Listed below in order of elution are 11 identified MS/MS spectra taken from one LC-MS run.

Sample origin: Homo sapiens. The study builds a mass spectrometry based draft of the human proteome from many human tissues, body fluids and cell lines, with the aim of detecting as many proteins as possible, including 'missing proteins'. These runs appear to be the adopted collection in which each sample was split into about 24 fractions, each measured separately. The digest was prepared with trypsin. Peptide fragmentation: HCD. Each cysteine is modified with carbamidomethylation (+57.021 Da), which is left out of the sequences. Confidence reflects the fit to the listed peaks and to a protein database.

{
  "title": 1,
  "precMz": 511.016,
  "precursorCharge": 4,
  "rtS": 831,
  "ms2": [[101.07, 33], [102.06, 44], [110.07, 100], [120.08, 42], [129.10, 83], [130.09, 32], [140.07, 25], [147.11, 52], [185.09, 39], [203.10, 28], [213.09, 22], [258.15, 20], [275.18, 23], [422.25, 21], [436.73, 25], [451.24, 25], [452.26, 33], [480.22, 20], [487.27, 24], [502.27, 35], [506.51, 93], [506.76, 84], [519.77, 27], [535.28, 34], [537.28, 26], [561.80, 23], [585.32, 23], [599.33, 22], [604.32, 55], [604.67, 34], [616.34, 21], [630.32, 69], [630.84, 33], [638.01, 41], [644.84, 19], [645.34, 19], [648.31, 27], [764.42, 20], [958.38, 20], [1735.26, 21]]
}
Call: ETGTHKVHLHHVQN[Deamidated]FQK
P(correct): 98%
Other possibilities: -
Ions assigned: 147.11 -> y(1), 275.18 -> y(2), 422.25 -> y(3), 537.28 -> y(4), 764.42 -> y(6), 451.24 -> y(7) 2+, 519.77 -> y(8) 2+, 644.84 -> y(10) 2+, 585.32 -> y(14) 3+, 604.32 -> y(15) 3+, 638.01 -> y(16) 3+, 502.27 -> b(9) 2+, 129.10 -> y(1)-H2O, 130.09 -> y(1)-NH3, 258.15 -> y(2)-NH3, 648.31 -> y(5)-NH3, 213.09 -> b(2)-H2O, 436.73 -> b(8)-H2O 2+, 561.80 -> b(10)-H2O 2+, 630.32 -> b(11)-H2O 2+, 102.06 -> a(1), 203.10 -> a(2), 506.51 -> precursor-H2O 4+, 506.76 -> precursor-NH3 4+, 101.07 -> Q immonium, 110.07 -> H immonium, 120.08 -> F immonium, 645.34 -> y(10) 2+ iso1

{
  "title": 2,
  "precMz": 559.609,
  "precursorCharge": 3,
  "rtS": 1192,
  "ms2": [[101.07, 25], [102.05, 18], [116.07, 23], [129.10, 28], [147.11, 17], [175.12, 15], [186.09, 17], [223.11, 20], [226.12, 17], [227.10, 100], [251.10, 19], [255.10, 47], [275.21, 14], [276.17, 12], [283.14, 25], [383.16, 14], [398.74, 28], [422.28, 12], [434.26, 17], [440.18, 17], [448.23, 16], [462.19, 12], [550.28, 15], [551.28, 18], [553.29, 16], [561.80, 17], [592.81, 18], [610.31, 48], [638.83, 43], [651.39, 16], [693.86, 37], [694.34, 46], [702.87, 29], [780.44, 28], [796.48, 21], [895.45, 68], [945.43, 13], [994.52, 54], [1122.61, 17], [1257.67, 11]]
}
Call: [Acetyl]-TEQGPQVDETQFKK
P(correct): 99%
Other possibilities: -
Ions assigned: 147.11 -> y(1), 275.21 -> y(2), 422.28 -> y(3), 651.39 -> y(5), 780.44 -> y(6), 895.45 -> y(7), 448.23 -> y(7) 2+, 994.52 -> y(8), 561.80 -> y(9) 2+, 610.31 -> y(10) 2+, 638.83 -> y(11) 2+, 702.87 -> y(12) 2+, 129.10 -> y(1)-H2O, 553.29 -> y(9)-NH3 2+, 693.86 -> y(12)-H2O 2+, 694.34 -> y(12)-NH3 2+, 255.10 -> b(2)-H2O, 383.16 -> b(3)-H2O, 440.18 -> b(4)-H2O, 116.07 -> a(1), 186.09 -> int. QG, 226.12 -> int. PQ, 276.17 -> int. FK, 283.14 -> int. QGP, 101.07 -> Q immonium, 102.05 -> E immonium

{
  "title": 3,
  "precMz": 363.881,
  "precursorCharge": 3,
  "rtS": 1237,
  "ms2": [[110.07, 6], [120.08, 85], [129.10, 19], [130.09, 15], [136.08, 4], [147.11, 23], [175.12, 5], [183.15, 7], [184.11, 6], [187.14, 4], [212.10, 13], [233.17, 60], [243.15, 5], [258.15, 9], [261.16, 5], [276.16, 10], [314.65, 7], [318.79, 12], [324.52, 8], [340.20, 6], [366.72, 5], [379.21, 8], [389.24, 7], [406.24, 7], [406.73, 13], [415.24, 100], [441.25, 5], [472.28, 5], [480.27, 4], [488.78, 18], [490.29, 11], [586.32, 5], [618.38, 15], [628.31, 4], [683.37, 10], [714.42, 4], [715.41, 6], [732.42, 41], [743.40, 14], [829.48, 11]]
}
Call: IFPNKTLEK
P(correct): 99%
Other possibilities: -
Ions assigned: 147.11 -> y(1), 276.16 -> y(2), 389.24 -> y(3), 490.29 -> y(4), 618.38 -> y(5), 732.42 -> y(6), 366.72 -> y(6) 2+, 829.48 -> y(7), 415.24 -> y(7) 2+, 488.78 -> y(8) 2+, 261.16 -> b(2), 129.10 -> y(1)-H2O, 130.09 -> y(1)-NH3, 258.15 -> y(2)-H2O, 472.28 -> y(4)-H2O, 714.42 -> y(6)-H2O, 406.24 -> y(7)-H2O 2+, 406.73 -> y(7)-NH3 2+, 340.20 -> b(3)-H2O, 233.17 -> a(2), 184.11 -> int. PN-CO, 212.10 -> int. PN, 243.15 -> int. NK, 441.25 -> int. PNKT, 683.37 -> int. PNKTLE, 120.08 -> F immonium

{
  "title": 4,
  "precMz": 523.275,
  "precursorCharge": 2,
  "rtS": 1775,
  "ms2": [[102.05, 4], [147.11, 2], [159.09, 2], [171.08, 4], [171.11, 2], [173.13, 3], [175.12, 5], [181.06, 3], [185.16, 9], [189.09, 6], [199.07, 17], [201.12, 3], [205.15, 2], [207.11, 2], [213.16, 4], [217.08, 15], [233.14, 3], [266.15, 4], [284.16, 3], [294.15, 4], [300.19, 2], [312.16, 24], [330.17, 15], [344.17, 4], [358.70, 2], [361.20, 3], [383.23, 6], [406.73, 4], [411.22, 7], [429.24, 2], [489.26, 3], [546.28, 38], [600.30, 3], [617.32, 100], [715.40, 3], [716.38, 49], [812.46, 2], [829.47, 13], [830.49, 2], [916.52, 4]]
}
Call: ESLVAGQWR
P(correct): 99%
Other possibilities: -
Ions assigned: 175.12 -> y(1), 361.20 -> y(2), 489.26 -> y(3), 546.28 -> y(4), 617.32 -> y(5), 716.38 -> y(6), 358.70 -> y(6) 2+, 829.47 -> y(7), 217.08 -> b(2), 330.17 -> b(3), 429.24 -> b(4), 344.17 -> y(2)-NH3, 199.07 -> b(2)-H2O, 312.16 -> b(3)-H2O, 411.22 -> b(4)-H2O, 102.05 -> a(1), 189.09 -> a(2), 171.11 -> int. VA, 173.13 -> int. SL-CO, 185.16 -> int. LV-CO, 201.12 -> int. SL, 213.16 -> int. LV, 300.19 -> int. SLV, 159.09 -> W immonium

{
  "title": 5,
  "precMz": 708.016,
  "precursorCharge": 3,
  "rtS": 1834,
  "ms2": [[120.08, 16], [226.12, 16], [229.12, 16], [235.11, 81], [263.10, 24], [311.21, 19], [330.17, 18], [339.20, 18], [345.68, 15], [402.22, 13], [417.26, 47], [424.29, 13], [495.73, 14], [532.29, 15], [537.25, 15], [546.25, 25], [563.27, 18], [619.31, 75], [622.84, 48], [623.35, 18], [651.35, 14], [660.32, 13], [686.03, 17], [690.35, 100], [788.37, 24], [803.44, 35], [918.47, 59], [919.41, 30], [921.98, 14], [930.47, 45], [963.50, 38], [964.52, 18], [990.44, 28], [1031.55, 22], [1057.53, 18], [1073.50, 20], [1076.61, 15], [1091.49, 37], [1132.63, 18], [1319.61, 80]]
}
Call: DFSGRPQMATLDIASN[Deamidated]NRK
P(correct): 98%
Other possibilities: -
Ions assigned: 417.26 -> y(3), 532.29 -> y(4), 619.31 -> y(5), 690.35 -> y(6), 345.68 -> y(6) 2+, 803.44 -> y(7), 402.22 -> y(7) 2+, 918.47 -> y(8), 1031.55 -> y(9), 930.47 -> y(17) 2+, 263.10 -> b(2), 563.27 -> b(5), 660.32 -> b(6), 788.37 -> b(7), 919.41 -> b(8), 990.44 -> b(9), 495.73 -> b(9) 2+, 1091.49 -> b(10), 546.25 -> b(10) 2+, 1319.61 -> b(12), 921.98 -> y(17)-NH3 2+, 1073.50 -> b(10)-H2O, 537.25 -> b(10)-H2O 2+, 235.11 -> a(2), 226.12 -> int. PQ, 229.12 -> int. LD, 330.17 -> int. TLD, 120.08 -> F immonium

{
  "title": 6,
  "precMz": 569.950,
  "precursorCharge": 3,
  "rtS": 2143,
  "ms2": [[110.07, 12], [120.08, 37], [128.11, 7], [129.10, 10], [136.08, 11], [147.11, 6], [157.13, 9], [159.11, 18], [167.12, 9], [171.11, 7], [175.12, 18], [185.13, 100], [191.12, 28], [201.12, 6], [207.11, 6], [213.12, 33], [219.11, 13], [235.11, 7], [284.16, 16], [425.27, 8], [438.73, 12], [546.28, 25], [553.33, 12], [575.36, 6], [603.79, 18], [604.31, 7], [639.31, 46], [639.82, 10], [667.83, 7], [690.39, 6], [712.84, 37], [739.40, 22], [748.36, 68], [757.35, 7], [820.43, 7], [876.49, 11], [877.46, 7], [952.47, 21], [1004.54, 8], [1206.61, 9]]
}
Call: [Acetyl]-GIAFADSGAHWQLHR
P(correct): 99%
Other possibilities: -
Ions assigned: 175.12 -> y(1), 553.33 -> y(4), 739.40 -> y(5), 438.73 -> y(6) 2+, 546.28 -> y(9) 2+, 603.79 -> y(10) 2+, 639.31 -> y(11) 2+, 712.84 -> y(12) 2+, 748.36 -> y(13) 2+, 213.12 -> b(2), 284.16 -> b(3), 185.13 -> a(2), 191.12 -> int. AF-CO, 219.11 -> int. AF, 110.07 -> H immonium, 120.08 -> F immonium

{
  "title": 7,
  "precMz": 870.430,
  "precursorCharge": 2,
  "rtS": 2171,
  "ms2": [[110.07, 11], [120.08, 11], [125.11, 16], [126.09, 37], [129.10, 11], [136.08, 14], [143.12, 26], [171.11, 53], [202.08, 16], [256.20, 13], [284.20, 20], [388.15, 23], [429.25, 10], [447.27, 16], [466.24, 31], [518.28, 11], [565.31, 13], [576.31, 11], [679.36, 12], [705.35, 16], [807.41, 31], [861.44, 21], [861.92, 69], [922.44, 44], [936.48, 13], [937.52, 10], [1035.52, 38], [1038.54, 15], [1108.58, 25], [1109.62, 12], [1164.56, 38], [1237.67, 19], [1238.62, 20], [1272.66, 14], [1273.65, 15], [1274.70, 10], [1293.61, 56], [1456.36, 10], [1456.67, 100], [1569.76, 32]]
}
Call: [Acetyl]-KLYEEIDQNVGFSR
P(correct): 99%
Other possibilities: -
Ions assigned: 466.24 -> y(4), 565.31 -> y(5), 679.36 -> y(6), 807.41 -> y(7), 922.44 -> y(8), 1035.52 -> y(9), 1164.56 -> y(10), 1293.61 -> y(11), 1456.67 -> y(12), 1569.76 -> y(13), 171.11 -> b(1), 284.20 -> b(2), 447.27 -> b(3), 576.31 -> b(4), 705.35 -> b(5), 429.25 -> b(3)-H2O, 143.12 -> a(1), 256.20 -> a(2), 861.44 -> precursor-H2O 2+, 861.92 -> precursor-NH3 2+, 120.08 -> F immonium, 136.08 -> Y immonium

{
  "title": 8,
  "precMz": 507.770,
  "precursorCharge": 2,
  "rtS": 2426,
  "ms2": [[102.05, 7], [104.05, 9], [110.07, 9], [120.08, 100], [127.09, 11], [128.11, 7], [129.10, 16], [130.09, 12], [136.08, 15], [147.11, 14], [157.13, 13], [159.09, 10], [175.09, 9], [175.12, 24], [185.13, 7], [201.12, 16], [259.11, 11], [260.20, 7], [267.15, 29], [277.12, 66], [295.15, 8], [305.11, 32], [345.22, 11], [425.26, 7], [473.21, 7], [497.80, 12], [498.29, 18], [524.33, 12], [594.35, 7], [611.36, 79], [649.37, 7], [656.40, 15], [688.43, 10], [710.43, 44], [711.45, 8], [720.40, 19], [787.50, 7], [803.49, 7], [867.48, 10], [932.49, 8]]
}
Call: [Acetyl]-DFVSVLHR
P(correct): 99%
Other possibilities: -
Ions assigned: 175.12 -> y(1), 425.26 -> y(3), 524.33 -> y(4), 611.36 -> y(5), 710.43 -> y(6), 305.11 -> b(2), 473.21 -> b(4)-H2O, 277.12 -> a(2), 110.07 -> H immonium, 120.08 -> F immonium

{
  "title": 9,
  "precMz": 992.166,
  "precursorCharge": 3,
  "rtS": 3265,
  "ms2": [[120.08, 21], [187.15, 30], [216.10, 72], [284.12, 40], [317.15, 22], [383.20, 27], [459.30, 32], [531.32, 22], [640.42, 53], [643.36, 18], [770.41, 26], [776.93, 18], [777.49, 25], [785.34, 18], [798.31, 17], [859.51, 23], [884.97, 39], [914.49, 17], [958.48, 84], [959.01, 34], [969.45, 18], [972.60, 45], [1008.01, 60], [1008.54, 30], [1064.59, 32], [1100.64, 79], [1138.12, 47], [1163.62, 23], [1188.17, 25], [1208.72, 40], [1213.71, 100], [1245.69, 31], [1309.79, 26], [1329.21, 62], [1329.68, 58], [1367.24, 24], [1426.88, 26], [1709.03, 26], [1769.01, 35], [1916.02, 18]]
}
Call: TNTPADVFIVFTDNETFAGGVHPAIALR isolated at M+1
P(correct): 85%
Other possibilities: TN[Deamidated]TPADVFIVFTDNETFAGGVHPAIALR (5%)
A deamidated peptide is hard to tell from a heavier isotope of the unmodified one.
Ions assigned (top candidate): 640.42 -> y(6), 777.49 -> y(7), 531.32 -> y(11) 2+, 1208.72 -> y(12), 776.93 -> y(15) 2+, 884.97 -> y(17) 2+, 1916.02 -> y(18), 958.48 -> y(18) 2+, 1008.01 -> y(19) 2+, 1064.59 -> y(20) 2+, 1138.12 -> y(21) 2+, 1329.21 -> y(25) 2+, 216.10 -> b(2), 317.15 -> b(3), 859.51 -> y(8)-NH3, 383.20 -> int. PADV, 120.08 -> F immonium

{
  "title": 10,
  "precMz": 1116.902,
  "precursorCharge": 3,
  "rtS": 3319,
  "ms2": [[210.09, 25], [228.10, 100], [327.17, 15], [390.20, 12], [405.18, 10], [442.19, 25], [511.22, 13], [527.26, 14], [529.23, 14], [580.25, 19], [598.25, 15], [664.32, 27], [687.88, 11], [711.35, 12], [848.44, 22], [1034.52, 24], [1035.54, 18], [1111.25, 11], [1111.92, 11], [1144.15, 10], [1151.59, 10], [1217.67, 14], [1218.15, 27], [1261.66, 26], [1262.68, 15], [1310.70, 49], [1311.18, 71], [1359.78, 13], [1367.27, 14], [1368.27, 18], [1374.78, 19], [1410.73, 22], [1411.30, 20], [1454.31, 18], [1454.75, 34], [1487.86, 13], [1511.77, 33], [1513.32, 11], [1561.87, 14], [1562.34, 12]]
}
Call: [Acetyl]-ANVDSSIGEFAVDKGTEVIINLWALHHNEK
P(correct): 90%
Other possibilities: -
Ions assigned: 390.20 -> y(3), 527.26 -> y(4), 664.32 -> y(5), 848.44 -> y(7), 1034.52 -> y(8), 1261.66 -> y(10), 687.88 -> y(11) 2+, 1217.67 -> y(21) 2+, 1310.70 -> y(23) 2+, 1410.73 -> y(25) 2+, 1511.77 -> y(27) 2+, 228.10 -> b(2), 327.17 -> b(3), 442.19 -> b(4), 529.23 -> b(5), 210.09 -> b(2)-H2O, 511.22 -> b(5)-H2O, 598.25 -> b(6)-H2O, 711.35 -> b(7)-H2O, 1035.54 -> b(20)-H2O 2+, 1111.25 -> precursor-NH3 3+, 405.18 -> int. GEFA

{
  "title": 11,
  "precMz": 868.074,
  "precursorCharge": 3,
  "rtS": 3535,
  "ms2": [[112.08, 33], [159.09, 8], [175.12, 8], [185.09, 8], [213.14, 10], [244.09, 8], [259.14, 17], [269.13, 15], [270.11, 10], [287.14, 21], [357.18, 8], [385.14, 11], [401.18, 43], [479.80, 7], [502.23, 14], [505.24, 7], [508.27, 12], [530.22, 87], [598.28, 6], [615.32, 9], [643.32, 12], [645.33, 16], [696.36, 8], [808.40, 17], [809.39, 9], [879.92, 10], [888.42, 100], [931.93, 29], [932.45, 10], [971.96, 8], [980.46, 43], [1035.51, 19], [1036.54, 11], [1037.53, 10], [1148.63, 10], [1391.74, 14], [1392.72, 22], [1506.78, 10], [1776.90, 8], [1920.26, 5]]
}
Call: [Carbamyl]-PFNEIPSPGDNGWLNLYHFWR
P(correct): 90%
Other possibilities: -
Ions assigned: 175.12 -> y(1), 508.27 -> y(3), 645.33 -> y(4), 808.40 -> y(5), 1035.51 -> y(7), 1148.63 -> y(8), 1391.74 -> y(10), 696.36 -> y(10) 2+, 1036.54 -> y(17) 2+, 159.09 -> W immonium